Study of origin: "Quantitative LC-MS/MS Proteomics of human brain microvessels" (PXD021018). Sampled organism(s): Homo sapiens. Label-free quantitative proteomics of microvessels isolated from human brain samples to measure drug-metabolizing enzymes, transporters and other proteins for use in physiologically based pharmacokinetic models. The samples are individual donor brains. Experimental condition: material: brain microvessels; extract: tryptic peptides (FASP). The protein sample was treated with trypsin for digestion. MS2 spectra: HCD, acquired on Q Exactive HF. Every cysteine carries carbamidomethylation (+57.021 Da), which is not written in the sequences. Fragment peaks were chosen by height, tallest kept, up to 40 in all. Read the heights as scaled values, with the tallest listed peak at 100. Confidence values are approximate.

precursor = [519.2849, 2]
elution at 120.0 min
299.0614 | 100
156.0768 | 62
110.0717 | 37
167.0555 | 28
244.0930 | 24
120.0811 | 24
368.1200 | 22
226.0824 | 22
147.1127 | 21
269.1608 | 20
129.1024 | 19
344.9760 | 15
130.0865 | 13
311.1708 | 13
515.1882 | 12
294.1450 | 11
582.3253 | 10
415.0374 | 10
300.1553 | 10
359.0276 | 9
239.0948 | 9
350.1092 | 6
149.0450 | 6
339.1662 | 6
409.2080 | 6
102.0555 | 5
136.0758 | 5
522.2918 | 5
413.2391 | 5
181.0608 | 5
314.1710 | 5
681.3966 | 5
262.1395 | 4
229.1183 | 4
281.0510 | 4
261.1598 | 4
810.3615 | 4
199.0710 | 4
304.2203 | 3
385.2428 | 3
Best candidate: ENIVEAIIH [firm, 99%]
Modifications: none | Chemical formula: C46H76N12O15 | Theoretical neutral mass: 1036.5553 Da | Error: -0.1 ppm | Cleavages seen: 5 of 8 | Source protein: Importin-7 (IPO7, O95373) | Protein positions: 93-101 | Termini: one end was not made by the enzyme | Residues the ladder does not order: E1-N2, E5-I7
Ions assigned:
299.0614 | 100 [unassigned]
156.0768 | 62 [y1+]
110.0717 | 37 [imm. H]
167.0555 | 28 [unassigned]
244.0930 | 24 [b2+]
120.0811 | 24 [unassigned]
368.1200 | 22 [unassigned]
226.0824 | 22 [b2-H2O+]
147.1127 | 21 [unassigned]
269.1608 | 20 [y2+]
129.1024 | 19 [unassigned]
344.9760 | 15 [unassigned]
130.0865 | 13 [unassigned]
311.1708 | 13 [unassigned]
515.1882 | 12 [unassigned]
294.1450 | 11 [unassigned]
582.3253 | 10 [y5+]
415.0374 | 10 [unassigned]
300.1553 | 10 [int. VEA]
359.0276 | 9 [unassigned]
239.0948 | 9 [unassigned]
350.1092 | 6 [unassigned]
149.0450 | 6 [unassigned]
339.1662 | 6 [b3-H2O+]
409.2080 | 6 [unassigned]
102.0555 | 5 [a1+]
136.0758 | 5 [unassigned]
522.2918 | 5 [unassigned]
413.2391 | 5 [int. IVEA]
181.0608 | 5 [unassigned]
314.1710 | 5 [int. EAI]
681.3966 | 5 [y6+]
262.1395 | 4 [unassigned]
229.1183 | 4 [unassigned]
281.0510 | 4 [unassigned]
261.1598 | 4 [unassigned]
810.3615 | 4 [unassigned]
199.0710 | 4 [unassigned]
304.2203 | 3 [unassigned]
385.2428 | 3 [unassigned]